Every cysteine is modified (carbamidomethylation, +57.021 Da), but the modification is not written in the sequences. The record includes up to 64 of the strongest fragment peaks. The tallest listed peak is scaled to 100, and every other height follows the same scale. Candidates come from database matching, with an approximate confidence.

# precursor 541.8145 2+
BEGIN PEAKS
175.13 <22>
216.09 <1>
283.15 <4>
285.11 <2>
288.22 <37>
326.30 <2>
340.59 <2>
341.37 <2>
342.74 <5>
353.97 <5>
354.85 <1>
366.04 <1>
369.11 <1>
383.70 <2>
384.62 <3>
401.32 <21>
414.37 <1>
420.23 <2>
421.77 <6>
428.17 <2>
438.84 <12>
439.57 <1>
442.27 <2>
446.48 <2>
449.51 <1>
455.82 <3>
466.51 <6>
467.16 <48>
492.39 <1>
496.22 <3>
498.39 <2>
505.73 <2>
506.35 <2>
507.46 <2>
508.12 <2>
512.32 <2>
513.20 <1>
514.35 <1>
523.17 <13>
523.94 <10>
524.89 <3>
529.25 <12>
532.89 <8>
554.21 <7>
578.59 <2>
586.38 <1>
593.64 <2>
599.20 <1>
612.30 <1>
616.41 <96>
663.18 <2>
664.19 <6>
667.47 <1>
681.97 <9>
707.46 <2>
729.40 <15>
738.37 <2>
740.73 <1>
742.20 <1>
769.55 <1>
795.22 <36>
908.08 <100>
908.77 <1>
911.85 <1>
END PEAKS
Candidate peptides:
* [-17.0265]-QEIISQLIR - 99%
PTMs: cyclisation to pyroglutamate on the N-terminus
Explained intensity: 60%
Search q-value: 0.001
Identified fragments:
| m/z | ion |
|---|---|
| 175.13 | y(1)+ +R |
| 288.22 | y(2)+ +I |
| 401.32 | y(3)+ +L |
| 529.25 | y(4)+ +Q |
| 616.41 | y(5)+ +S |
| 729.40 | y(6)+ +I |
| 421.77 | y(7)++ +I |
| 353.97 | b(3)+ +[-17.0265]-QEI |
| 467.16 | b(4)+ +I |
| 554.21 | b(5)+ +S |
| 681.97 | b(6)+ +Q |
| 795.22 | b(7)+ +L |
| 512.32 | y(4)-NH3+ |
| 664.19 | b(6)-H2O+ |
| 532.89 | parent-H2O++ |
| 354.85 | b(3)+ isotope |

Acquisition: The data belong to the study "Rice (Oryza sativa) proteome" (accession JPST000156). The material is from Oryza sativa. Sample details: material: undifferentiated cultured cells; extract: tryptic digest; fraction: SCX fraction 2. Protease used: trypsin. Instrument = LTQ Orbitrap. Fragment m/z values are accurate only to about 0.5.